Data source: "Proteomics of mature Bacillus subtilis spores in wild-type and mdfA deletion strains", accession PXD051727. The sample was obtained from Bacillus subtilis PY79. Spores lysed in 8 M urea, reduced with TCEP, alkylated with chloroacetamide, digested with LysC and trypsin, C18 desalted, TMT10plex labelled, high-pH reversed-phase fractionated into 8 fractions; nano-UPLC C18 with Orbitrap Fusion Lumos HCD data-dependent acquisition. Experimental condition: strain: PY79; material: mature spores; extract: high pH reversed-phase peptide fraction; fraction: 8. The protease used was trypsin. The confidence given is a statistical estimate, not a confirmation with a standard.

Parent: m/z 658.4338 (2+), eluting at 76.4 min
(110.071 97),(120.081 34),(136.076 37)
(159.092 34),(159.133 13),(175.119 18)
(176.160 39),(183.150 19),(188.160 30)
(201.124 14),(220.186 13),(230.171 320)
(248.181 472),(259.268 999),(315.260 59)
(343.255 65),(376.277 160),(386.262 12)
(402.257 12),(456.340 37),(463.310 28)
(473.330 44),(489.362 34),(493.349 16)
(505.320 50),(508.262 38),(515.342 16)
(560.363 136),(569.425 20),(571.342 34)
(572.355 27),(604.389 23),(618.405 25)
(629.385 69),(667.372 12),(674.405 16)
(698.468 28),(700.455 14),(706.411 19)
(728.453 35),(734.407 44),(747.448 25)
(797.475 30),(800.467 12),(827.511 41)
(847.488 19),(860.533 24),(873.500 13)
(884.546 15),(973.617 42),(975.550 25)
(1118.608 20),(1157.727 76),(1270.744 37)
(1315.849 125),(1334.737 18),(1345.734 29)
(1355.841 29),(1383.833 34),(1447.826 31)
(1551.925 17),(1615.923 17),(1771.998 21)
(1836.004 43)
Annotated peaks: {"y1": 376.28, "y2": 489.36, "y3": 618.41, "y4": 747.45, "y5": 860.53, "y6": 973.62, "b1": 343.26, "b2": 456.34, "b3": 569.43, "b4": 698.47, "b5": 827.51, "a1": 315.26, "whole tag": 230.17}
Candidates, best first:
- [TMT6plex]-ILLEEIK[TMT6plex], 70%
- [TMT6plex]-LILEELK[TMT6plex], 20%